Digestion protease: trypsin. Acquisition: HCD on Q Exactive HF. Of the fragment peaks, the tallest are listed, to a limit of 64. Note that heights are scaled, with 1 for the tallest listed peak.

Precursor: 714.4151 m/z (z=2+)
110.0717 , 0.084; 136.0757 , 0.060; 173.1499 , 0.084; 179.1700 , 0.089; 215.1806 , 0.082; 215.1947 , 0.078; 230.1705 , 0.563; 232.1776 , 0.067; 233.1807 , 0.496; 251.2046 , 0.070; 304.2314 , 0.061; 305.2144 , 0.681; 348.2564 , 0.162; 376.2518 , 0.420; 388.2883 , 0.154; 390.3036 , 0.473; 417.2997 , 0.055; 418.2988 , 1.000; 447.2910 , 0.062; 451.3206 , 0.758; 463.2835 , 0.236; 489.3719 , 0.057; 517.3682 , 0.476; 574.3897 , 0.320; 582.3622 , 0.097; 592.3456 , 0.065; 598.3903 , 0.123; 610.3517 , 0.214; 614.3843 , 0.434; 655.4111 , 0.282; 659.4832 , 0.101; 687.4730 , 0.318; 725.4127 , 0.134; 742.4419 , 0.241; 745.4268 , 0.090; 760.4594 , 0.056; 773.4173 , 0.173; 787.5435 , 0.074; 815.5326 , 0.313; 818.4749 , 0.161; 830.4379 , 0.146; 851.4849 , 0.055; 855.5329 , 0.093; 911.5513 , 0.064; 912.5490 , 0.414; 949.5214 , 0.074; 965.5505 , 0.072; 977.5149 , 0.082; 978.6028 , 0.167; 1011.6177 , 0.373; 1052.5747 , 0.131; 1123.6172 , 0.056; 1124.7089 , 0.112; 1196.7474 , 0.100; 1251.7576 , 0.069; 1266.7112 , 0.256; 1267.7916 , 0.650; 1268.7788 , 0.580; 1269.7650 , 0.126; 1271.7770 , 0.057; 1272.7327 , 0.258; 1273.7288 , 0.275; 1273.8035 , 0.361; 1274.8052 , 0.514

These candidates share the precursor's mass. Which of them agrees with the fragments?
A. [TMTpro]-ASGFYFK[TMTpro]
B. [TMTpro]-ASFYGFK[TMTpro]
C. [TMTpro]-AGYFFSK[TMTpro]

B. b and y ions with a match: 8 for A, 12 for B and 4 for C.

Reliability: 99%
Annotation: Y immonium 136.08, whole tag 305.21, a1 348.26, b1 376.25, y1 451.32, b2 463.28, a3 582.36, b3-18 592.35, y2 598.39, b3 610.35, y3 655.41, a4 745.43, b4 773.42, y4 818.47, b5 830.44, y5 965.55, b6 977.51, y6 1052.57